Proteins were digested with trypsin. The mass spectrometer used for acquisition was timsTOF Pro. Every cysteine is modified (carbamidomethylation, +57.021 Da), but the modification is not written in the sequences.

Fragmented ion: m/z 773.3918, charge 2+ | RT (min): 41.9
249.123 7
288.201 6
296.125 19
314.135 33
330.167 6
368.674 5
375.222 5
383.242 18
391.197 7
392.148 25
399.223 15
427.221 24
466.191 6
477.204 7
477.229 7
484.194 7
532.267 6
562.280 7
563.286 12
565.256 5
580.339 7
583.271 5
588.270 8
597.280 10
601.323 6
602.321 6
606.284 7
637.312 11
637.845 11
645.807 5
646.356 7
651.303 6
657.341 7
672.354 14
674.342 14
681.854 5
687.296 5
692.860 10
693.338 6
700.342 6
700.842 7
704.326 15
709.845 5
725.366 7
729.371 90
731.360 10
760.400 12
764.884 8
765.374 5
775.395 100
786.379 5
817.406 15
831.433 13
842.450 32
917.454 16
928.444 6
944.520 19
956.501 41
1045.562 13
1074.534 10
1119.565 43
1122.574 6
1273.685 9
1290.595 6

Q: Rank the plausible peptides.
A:
* PSEIYNLGAMSHVK (very high, 99%)

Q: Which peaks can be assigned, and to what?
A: {"296.125": "b3-H2O", "314.135": "b3", "330.167": "internal-SEI", "383.242": "y3", "391.197": "internal-IYN", "399.223": "a4", "427.221": "b4", "601.323": "y5", "672.354": "y6", "687.296": "b6-NH3", "700.342": "b13²⁺", "700.842": "b13²⁺ M+1", "704.326": "b6", "729.371": "y7", "764.884": "precursor-NH3²⁺", "817.406": "b7", "842.450": "y8", "928.444": "b9-NH3", "956.501": "y9", "1119.565": "y10"}

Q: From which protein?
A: GDP-mannose 4,6 dehydratase (EDS130_LOCUS6275, A0A813UY97, Adineta ricciae), residues 123 to 136; number of other genes with the same peptide: 7.